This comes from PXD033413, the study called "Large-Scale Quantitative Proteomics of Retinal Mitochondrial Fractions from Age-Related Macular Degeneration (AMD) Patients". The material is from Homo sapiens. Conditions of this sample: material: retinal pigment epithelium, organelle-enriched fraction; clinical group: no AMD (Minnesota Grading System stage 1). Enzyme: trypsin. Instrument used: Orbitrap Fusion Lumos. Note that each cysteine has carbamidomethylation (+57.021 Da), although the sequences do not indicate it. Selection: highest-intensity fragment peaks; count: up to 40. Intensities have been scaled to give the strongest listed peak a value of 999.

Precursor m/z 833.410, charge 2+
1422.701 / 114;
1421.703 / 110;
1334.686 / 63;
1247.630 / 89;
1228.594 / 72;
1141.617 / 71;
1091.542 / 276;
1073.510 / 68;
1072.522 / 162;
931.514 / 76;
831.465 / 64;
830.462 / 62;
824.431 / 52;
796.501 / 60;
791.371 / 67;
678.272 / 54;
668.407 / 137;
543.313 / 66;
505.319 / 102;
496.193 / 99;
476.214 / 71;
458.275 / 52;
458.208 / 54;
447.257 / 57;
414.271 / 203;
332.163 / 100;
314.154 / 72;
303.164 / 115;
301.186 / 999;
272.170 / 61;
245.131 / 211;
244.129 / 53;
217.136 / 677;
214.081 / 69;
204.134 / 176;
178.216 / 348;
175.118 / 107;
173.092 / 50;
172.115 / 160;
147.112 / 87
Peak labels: 147.112 [y1], 204.134 [y2], 217.136 [a2], 244.129 [int SGV], 245.131 [b2], 301.186 [y3], 314.154 [b3-H2O], 332.163 [b3], 414.271 [y4], 458.208 [b5-H2O], 476.214 [b5], 543.313 [y5], 830.462 [y8], 831.465 [y8 M+1], 931.514 [y9], 1091.542 [y10], 1247.630 [y12], 1421.703 [y14], 1422.701 [y14 M+1]
Putative peptide: MLSSGVCTSTVQ[Deamidated]LPGK (prob. 99%)
Modified residues: deamidation on Q12
Molecular formula: C69H120N18O25S2
Calculated monoisotopic mass: 1664.8113 Da
Species: Homo sapiens
Measured neutral mass: 1664.805 Da
Stretches of unproven order: M1-L2, S9-V11